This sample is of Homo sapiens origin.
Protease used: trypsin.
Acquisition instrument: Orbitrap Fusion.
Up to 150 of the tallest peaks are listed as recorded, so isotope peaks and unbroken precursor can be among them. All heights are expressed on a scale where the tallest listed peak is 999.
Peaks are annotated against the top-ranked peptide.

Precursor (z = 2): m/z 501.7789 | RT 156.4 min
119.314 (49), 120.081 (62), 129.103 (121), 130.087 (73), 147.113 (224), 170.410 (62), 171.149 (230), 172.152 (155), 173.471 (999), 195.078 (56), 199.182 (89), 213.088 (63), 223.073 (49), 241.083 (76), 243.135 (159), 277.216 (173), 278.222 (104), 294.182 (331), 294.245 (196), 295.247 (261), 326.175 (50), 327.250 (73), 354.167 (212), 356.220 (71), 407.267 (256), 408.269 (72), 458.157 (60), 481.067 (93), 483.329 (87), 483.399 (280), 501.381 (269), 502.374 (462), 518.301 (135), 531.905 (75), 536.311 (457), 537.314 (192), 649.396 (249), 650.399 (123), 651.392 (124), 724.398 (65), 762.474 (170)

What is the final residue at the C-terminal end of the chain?
K, lysine.

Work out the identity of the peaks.
y1 147.11, y2 294.18, y3 407.27, y4 536.31, y5 649.40, y6 762.47, b2 241.08, b3 354.17, y1-H2O 129.10, y1-NH3 130.09, y4-H2O 518.30, b2-H2O 223.07, a2 213.09, a3 326.18, int. EL 243.14, int. ELL 356.22, immonium F 120.08, y3 M+1 408.27, y4 M+1 537.31, y5 M+1 650.40

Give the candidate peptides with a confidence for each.
* [-17.0265]-QELLELFK 0.99

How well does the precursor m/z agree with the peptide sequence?
We calculate m/z 501.7790, so the error is -0.1 ppm.

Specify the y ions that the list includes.
y1, y2, y3, y4, y5 and y6.

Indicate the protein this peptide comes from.
Large subunit GTPase 1 homolog (LSG1, Q9H089), residues 367 to 374.

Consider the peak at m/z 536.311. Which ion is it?
Peak at m/z 536.311, assigned y4: the last 4 residues (ELFK), charge 1+.